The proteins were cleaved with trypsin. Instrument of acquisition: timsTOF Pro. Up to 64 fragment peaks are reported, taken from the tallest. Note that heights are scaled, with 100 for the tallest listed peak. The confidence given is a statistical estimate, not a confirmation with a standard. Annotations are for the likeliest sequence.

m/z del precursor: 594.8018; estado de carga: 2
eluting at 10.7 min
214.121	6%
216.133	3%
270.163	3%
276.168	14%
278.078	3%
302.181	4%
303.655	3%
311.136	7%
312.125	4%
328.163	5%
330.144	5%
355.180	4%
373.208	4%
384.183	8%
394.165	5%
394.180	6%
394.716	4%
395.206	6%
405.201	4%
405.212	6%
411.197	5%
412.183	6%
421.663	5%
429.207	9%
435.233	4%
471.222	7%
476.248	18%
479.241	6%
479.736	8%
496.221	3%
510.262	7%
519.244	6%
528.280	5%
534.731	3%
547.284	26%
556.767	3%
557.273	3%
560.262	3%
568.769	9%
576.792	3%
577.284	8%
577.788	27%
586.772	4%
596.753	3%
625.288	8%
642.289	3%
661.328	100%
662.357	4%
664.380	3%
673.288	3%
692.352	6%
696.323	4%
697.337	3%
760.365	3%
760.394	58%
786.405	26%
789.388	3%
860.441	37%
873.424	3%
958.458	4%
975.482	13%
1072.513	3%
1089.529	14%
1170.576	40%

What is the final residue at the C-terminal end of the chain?
R, that is, arginine.

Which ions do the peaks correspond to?
y6 661.328, y7 760.394, y5 547.284, y4 476.248, y2 276.168, y10 1089.529, y9 975.482, b4 429.207, b6-NH3 625.288, y9-NH3++ 479.736, b3-NH3 311.136, b5-H2O 510.262, b4-NH3 412.183, y3 405.212, b2 214.121, y9-H2O++ 479.241, internal NNT 330.144, b4-H2O 411.197, b3 328.163, b5 528.280, b7-NH3 696.323, y9-NH3 958.458, y10-NH3 1072.513

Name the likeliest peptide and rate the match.
VNNTVNAAETR
Reliability: firm

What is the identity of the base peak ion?
It is y6 at m/z 661.328: the last 6 residues (NAAETR), charge 1+.

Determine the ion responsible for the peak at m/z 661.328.
The peak at m/z 661.328 is y6: the last 6 residues (NAAETR), charge 1+.